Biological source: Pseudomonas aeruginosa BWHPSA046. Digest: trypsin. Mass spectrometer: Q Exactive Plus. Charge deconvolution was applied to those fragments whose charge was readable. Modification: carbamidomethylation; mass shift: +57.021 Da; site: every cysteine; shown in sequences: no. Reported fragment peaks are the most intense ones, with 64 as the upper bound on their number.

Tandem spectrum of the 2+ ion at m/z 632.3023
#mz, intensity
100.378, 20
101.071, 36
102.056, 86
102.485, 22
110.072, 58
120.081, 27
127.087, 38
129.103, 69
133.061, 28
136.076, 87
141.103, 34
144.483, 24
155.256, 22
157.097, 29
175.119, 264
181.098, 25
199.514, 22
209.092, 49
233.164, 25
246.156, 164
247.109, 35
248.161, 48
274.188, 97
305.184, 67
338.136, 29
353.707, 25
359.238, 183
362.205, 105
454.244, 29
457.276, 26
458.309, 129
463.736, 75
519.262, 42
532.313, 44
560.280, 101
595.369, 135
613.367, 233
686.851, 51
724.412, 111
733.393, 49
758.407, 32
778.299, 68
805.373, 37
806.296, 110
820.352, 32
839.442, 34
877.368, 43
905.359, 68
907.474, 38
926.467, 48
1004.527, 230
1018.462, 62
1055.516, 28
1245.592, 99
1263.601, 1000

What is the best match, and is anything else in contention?
- [Gln->pyro-Glu]-QPESDEHVIAR [99%]

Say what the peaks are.
101.071 -> imm Q; 102.056 -> imm E; 110.072 -> imm H; 175.119 -> y_1; 181.098 -> a_2; 209.092 -> b_2; 246.156 -> y_2; 338.136 -> b_3; 353.707 -> y_6-H2O^2; 359.238 -> y_3; 458.309 -> y_4; 463.736 -> y_8^2; 519.262 -> y_9-H2O^2; 595.369 -> y_5; 724.412 -> y_6; 778.299 -> a_7; 806.296 -> b_7; 839.442 -> y_7; 877.368 -> a_8; 905.359 -> b_8; 926.467 -> y_8; 1018.462 -> b_9; 1055.516 -> y_9; 1263.601 -> prec

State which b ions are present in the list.
b2, b3, b7, b8 and b9.